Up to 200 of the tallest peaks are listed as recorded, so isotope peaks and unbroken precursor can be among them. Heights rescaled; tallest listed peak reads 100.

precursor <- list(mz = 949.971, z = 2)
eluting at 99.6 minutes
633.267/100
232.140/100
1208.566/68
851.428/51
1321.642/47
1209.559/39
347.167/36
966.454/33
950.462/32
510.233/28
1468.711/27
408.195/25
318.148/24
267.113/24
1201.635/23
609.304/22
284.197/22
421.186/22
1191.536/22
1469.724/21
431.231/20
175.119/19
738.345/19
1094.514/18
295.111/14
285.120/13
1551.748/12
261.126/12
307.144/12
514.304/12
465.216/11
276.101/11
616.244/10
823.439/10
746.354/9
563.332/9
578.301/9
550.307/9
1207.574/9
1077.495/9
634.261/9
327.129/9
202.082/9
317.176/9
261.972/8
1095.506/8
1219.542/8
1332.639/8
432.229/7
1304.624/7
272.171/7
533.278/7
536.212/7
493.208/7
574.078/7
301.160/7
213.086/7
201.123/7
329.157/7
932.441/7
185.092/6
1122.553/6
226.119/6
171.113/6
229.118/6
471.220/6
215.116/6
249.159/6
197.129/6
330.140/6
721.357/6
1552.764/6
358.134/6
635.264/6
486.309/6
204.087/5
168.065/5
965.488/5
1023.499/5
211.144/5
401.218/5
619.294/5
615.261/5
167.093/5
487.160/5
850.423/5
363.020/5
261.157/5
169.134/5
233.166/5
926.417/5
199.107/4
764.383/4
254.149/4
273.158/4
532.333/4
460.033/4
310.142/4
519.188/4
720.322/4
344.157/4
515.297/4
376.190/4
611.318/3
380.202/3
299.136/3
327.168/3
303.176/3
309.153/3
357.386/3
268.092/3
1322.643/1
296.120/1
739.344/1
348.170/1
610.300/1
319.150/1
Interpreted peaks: y1 +R (175.12); y2 +G (232.14); y3 +N(+0.98) (347.17); y4 +Y (510.23); y5 +V (609.30); y6 +E (738.35); y7 +L (851.43); y8 +D (966.45); y9 +Q (1094.51); y10 +N (1208.57); y11 +I (1321.64); y12 +F (1468.71); b2 +LG (171.11); b3 +I (284.20); b4 +M(+15.99) (431.23); b5 +F (578.30); y2-17 (215.12); y3-18 (329.16); y3-17 (330.14); y4-17 (493.21); y9-17 (1077.50); y10-17 (1191.54); y11-17 (1304.62); y13-64 (1551.75); b5-64 (514.30); a5 (550.31); int(DL-28) (201.12); int(DL) (229.12); int(IM(+15.99)) (261.13); int(M(+15.99)F) (295.11); int(GIM(+15.99)) (318.15); int(NQD) (358.13); int(IM(+15.99)F) (408.20); int(GIM(+15.99)F) (465.22); int(INQD) (471.22); int(GIM(+15.99)) iso1 (319.15); y3 iso1 (348.17); y6 iso1 (739.34); y10 iso1 (1209.56); y11 iso1 (1322.64); y12 iso1 (1469.72); y13-64 iso1 (1552.76)
Likeliest peptide: LGIM(+15.99)FINQDLEVYN(+0.98)GR
Match probability: 99%
Other contenders: -
Chemical formula: C84H131N21O27S
Explained intensity: 57%
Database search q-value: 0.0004
Neutral mass: 1897.927 Da
Order not fixed by the main ion series: L1-G2

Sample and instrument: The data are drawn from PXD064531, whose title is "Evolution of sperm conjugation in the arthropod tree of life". Recorded for this sample: organism: Cuerna striata; material: spermatostyles (pooled from several males); extract: SDS-PAGE gel slice, in-gel tryptic digest; fraction: gel slice 2. Digestion protease: trypsin. Acquisition instrument: Orbitrap Fusion Lumos.